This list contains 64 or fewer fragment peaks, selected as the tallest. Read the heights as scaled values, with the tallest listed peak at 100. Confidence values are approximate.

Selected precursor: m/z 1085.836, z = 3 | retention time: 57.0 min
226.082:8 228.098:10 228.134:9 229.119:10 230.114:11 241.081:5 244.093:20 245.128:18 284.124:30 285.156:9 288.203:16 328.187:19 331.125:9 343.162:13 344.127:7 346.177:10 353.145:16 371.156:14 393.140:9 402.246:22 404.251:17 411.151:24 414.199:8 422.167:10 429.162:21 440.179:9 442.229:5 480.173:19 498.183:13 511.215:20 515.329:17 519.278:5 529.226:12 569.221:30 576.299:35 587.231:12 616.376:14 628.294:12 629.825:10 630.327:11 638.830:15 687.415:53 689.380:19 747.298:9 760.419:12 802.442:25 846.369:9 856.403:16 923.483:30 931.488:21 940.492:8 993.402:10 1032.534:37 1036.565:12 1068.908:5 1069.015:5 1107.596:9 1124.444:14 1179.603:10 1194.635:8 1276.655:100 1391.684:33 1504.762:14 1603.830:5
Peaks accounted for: y2 +IR (288.203); y3 +N (402.246); y4 +L (515.329); y5 +T (616.376); y6 +A (687.415); y7 +D (802.442); y8 +E (931.488); y9 +T (1032.534); y10 +F (1179.603); y11 +P (1276.655); y11++ (638.830); y12 +D (1391.684); y13 +L (1504.762); y14 +V (1603.830); b3 +GIN (285.156); b4 +E (414.199); b7 +SDM (747.298); b8 +V (846.369); b9 +M[Oxidation] (993.402); b10 +M (1124.444); y11-H2O++ (629.825); int(NE-H2O) (226.082); int(IN) (228.134); int(LD) (229.119); int(NE) (244.093); int(PF) (245.128); int(PDA) (284.124); int(VLD) (328.187); int(NES) (331.125); int(MPD) (344.127); int(PFT) (346.177); int(PDAS) (371.156); int(PDASSA) (529.226); y11-H2O++ 13C (630.327)
Assignment: GINESDMVM[Oxidation]MPDASSAVLDPFTEDATLNIR [95%]
Modified residues: oxidation on M9 | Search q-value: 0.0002 | Order not shown by the fragments: G1-N3, S5-M7, P11-A16, I29-R30

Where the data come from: Sample organism: Vibrio anguillarum. Cleavage enzyme: trypsin. How were the spectra acquired? On Q Exactive, using HCD.